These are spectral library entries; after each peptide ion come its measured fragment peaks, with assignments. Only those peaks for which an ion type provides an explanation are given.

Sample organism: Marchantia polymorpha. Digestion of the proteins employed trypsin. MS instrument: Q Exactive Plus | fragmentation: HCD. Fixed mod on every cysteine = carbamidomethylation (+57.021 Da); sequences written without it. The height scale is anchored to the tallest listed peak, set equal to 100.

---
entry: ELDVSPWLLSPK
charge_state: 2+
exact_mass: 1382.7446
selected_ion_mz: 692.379
ms2:
  102.055: 10  # a1
  129.102: 11  # y1-H2O
  130.086: 9  # y1-NH3
  147.113: 16  # y1
  187.107: 24  # int(VS)
  201.123: 4  # int(LS)
  215.103: 7  # int(DV)
  215.139: 76  # a2
  225.123: 35  # b2-H2O
  229.118: 6  # int(LD)
  243.133: 15  # b2
  244.165: 22  # y2
  302.134: 8  # int(DVS)
  331.197: 36  # y3
  340.149: 50  # b3-H2O
  358.160: 24  # b3
  371.170: 4  # int(SPW)
  397.223: 14  # int(PWL)
  420.752: 21  # y7^2+
  429.234: 6  # a4
  439.219: 6  # b4-H2O
  444.280: 12  # y4
  457.227: 5  # b4
  464.268: 5  # y8^2+
  484.254: 11  # int(SPWL)
  510.307: 7  # int(PWLL)
  526.248: 16  # b5-H2O
  557.365: 11  # y5
  597.338: 15  # int(PWLLS)
  743.442: 8  # y6
  840.496: 89  # y7
  909.509: 5  # y8-H2O
  927.527: 100  # y8
  1026.594: 18  # y9
  1141.624: 42  # y10
Posterior probability: 99%

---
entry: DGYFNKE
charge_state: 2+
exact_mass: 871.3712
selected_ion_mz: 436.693
ms2:
  102.055: 4  # imm(E)
  120.081: 17  # imm(F)
  130.050: 2  # y1-H2O
  136.075: 100  # imm(Y)
  145.061: 11  # a2
  148.060: 6  # y1
  173.056: 8  # b2
  243.145: 7  # int(NK)
  258.145: 2  # y2-H2O
  259.129: 2  # y2-NH3
  262.117: 4  # int(FN)
  276.155: 22  # y2
  283.142: 4  # int(YF-CO)
  308.124: 1  # a3
  311.138: 2  # int(YF)
  336.118: 4  # b3
  350.667: 2  # y5^2+
  390.198: 15  # y3
  519.254: 3  # y4-H2O
  520.240: 9  # y4-NH3
  537.265: 23  # y4
  700.331: 4  # y5
Posterior probability: 98%

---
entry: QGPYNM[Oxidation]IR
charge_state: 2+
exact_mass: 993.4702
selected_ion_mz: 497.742
ms2:
  101.072: 46  # a1
  136.075: 58  # imm(Y)
  158.092: 23  # a2
  168.076: 26  # b2-H2O
  175.119: 100  # y1
  266.113: 39  # b3-NH3
  405.202: 34  # y6^2+
  435.238: 23  # y3
  485.281: 25  # y4-CH4SO
  488.736: 72  # prec-H2O^2+
  549.279: 39  # y4
  712.341: 23  # y5
  809.388: 25  # y6
Posterior probability: 99%